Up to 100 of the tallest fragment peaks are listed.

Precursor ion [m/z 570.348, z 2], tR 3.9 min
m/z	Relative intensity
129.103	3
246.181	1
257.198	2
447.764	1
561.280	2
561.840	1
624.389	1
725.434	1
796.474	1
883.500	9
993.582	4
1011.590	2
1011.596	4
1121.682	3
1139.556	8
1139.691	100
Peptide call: KKSATAVAHVK, high, 99%
Modifications: none
Molecular formula: C50H90N16O14
Calculated monoisotopic mass: 1138.6822 Da
Explained intensity: 89%
Bonds covered: 7 of 10
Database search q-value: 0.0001
Neutral mass: 1138.681 Da
What each peak is:
mz,ion
246.181,y2+
624.389,y6+
725.434,y7+
796.474,y8+
883.500,y9+
1011.596,y10+
257.198,b2+
447.764,b9++
993.582,b10+
129.103,y1-H2O+
561.840,prec-NH3++
1139.691,prec+

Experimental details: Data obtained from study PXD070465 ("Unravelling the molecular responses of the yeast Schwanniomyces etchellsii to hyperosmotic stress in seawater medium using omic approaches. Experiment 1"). Enzymatic digestion was performed using trypsin. These spectra were measured on TripleTOF 6600+.